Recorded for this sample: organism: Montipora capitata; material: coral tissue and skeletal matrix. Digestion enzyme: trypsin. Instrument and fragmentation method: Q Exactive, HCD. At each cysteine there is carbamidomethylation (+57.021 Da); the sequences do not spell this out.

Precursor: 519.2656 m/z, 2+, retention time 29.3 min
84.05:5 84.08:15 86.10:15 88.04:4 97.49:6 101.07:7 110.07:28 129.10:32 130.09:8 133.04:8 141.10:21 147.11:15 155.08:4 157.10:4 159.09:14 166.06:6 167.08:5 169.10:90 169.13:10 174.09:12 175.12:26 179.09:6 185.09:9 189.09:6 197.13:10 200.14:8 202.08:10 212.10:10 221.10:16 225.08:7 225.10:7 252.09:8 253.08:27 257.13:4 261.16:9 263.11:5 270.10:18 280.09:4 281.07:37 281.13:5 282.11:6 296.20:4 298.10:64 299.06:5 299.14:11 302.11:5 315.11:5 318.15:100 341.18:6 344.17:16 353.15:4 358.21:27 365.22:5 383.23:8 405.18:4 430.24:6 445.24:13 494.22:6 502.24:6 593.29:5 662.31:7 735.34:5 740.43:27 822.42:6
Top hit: CHPVVSPNK 0.99
Theoretical neutral mass: 1036.5124 Da | Precursor mass error: +4.1 ppm | Intensity explained: 36% | Bonds covered: 6 of 8 | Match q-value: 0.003 | Neutral mass: 1036.517 Da | Termini: one end was not made by the enzyme | Order taken from the database: C1-H2, P3-V4
Ion assignments:
84.05 5 unassigned
84.08 15 imm(K-NH3)
86.10 15 unassigned
88.04 4 unassigned
97.49 6 unassigned
101.07 7 unassigned
110.07 28 imm(H)
129.10 32 y1-H2O
130.09 8 y1-NH3
133.04 8 a1
141.10 21 unassigned
147.11 15 y1
155.08 4 unassigned
157.10 4 unassigned
159.09 14 unassigned
166.06 6 unassigned
167.08 5 unassigned
169.10 90 unassigned
169.13 10 unassigned
174.09 12 unassigned
175.12 26 unassigned
179.09 6 unassigned
185.09 9 unassigned
189.09 6 unassigned
197.13 10 unassigned
200.14 8 unassigned
202.08 10 unassigned
212.10 10 unassigned
221.10 16 unassigned
225.08 7 unassigned
225.10 7 unassigned
252.09 8 unassigned
253.08 27 unassigned
257.13 4 unassigned
261.16 9 y2
263.11 5 unassigned
270.10 18 a2
280.09 4 b2-H2O
281.07 37 unassigned
281.13 5 int. SPN-H2O
282.11 6 unassigned
296.20 4 int. PVV
298.10 64 b2
299.06 5 unassigned
299.14 11 int. SPN
302.11 5 unassigned
315.11 5 unassigned
318.15 100 unassigned
341.18 6 y3-NH3
344.17 16 unassigned
353.15 4 unassigned
358.21 27 y3
365.22 5 unassigned
383.23 8 int. PVVS
405.18 4 unassigned
430.24 6 y8-H2O 2+
445.24 13 y4
494.22 6 b4
502.24 6 unassigned
593.29 5 b5
662.31 7 b6-H2O
735.34 5 unassigned
740.43 27 y7
822.42 6 unassigned